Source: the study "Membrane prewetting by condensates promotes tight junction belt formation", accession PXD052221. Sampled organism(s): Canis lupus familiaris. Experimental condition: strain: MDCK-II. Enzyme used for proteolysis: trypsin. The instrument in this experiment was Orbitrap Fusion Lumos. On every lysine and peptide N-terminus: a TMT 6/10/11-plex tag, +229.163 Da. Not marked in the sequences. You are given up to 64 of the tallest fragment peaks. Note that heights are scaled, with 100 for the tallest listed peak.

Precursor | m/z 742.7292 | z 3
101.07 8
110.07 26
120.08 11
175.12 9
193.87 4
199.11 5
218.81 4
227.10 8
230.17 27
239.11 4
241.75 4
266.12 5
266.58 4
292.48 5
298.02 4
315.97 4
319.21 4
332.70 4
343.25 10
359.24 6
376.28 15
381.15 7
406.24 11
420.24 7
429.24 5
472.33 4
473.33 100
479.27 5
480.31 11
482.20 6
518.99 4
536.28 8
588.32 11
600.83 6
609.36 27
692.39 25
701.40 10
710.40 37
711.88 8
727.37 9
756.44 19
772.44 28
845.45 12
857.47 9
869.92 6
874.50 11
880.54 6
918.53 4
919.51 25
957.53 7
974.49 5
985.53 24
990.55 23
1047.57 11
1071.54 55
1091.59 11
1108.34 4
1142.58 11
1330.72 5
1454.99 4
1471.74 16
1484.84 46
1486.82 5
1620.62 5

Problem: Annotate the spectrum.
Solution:
mz,ion
1071.54,y9
710.40,b4
230.17,intact tag
609.36,b3
110.07,H immonium
692.39,b4-H2O
985.53,b6
845.45,y7
480.31,b2
120.08,F immonium
1142.58,y10
343.25,b1
857.47,b5
175.12,y1
727.37,y6-NH3
536.28,y9 2+
101.07,Q immonium
957.53,a6
420.24,b5-H2O 2+
359.24,y3
974.49,y8
429.24,b5 2+

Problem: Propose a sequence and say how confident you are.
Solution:
- IHETFQVAPETQQEIAR [0.99]